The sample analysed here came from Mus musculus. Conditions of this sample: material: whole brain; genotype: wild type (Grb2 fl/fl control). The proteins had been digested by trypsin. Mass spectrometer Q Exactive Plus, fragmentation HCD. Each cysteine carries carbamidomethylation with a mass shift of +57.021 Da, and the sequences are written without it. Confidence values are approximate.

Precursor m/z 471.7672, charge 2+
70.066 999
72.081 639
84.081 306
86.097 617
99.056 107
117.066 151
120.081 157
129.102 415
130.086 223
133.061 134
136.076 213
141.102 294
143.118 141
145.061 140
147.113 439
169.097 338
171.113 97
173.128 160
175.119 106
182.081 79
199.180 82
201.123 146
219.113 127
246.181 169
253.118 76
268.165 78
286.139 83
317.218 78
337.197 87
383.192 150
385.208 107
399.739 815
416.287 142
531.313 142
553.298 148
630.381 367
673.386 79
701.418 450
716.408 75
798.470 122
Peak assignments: y1 147.11 | y2 246.18 | y3 317.22 | y4 416.29 | y5 531.31 | y6 630.38 | y7 701.42 | y8 798.47 | y8^2 399.74 | b2 145.06 | y1-H2O 129.10 | y1-NH3 130.09 | a2 117.07 | PA-CO internal 141.10 | AV-CO internal 143.12 | PA internal 169.10 | AV internal 171.11 | PAV internal 268.17 | AVD internal 286.14 | PAVD internal 383.19 | AVDV internal 385.21 | PAVDVA internal 553.30 | immonium P 70.07 | immonium V 72.08 | immonium K-NH3 84.08
Candidates, best first:
1. GSPAVDVAVK	0.99
Mods: none
Chemical formula: C41H71N11O14
Monoisotopic mass: 941.5182 Da
Intensity explained: 76%
Bond coverage: 8 of 9
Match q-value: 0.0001
Protein: Transthyretin (Ttr, P07309)
Position in protein: 42-51
Precursor neutral mass: 941.520 Da